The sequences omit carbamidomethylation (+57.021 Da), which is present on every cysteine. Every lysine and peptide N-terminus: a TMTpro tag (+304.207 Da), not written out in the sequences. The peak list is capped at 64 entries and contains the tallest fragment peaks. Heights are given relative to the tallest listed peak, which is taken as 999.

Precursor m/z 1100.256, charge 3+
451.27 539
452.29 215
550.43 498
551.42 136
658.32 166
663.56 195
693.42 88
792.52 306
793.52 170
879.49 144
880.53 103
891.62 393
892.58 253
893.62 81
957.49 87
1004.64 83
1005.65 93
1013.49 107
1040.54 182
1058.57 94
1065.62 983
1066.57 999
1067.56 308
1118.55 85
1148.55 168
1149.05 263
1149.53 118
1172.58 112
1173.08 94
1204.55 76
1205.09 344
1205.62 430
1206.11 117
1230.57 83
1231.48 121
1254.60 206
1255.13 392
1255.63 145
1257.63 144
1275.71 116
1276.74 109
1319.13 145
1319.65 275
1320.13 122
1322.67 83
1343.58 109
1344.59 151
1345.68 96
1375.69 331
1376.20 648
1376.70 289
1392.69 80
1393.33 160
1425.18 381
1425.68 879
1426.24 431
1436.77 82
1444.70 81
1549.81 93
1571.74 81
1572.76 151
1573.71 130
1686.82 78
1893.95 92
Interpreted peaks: 451.27 y1 | 550.43 y2 | 663.56 y3 | 792.52 y4 | 891.62 y5 | 693.42 b4 | 879.49 b6 | 1065.62 b7 | 1275.71 b9 | 1148.55 b18^2+ | 1205.09 b19^2+ | 1254.60 b20^2+ | 1319.13 b21^2+ | 1425.18 b23^2+ | 1257.63 b9-H2O | 1004.64 y6 or b15^2+ | 551.42 y2 isotope | 793.52 y4 isotope | 880.53 b6 isotope | 892.58 y5 isotope | 1276.74 b9 isotope
Suggested sequence: FAGIDAWPLCLDTQDTDAIVEIVK
Chance of being right: 0.90
Bonds covered: 10 of 23
Neutral mass: 3297.746 Da

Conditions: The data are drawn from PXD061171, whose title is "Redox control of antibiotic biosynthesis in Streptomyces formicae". Taxonomy: Streptomyces formicae. Conditions of this sample: material: whole-cell biomass; medium: SFM agar; time: 5 days growth. The proteins had been digested by trypsin. Measured on Orbitrap Eclipse (CID). Fragment masses are of low resolution, good to about 0.5 m/z.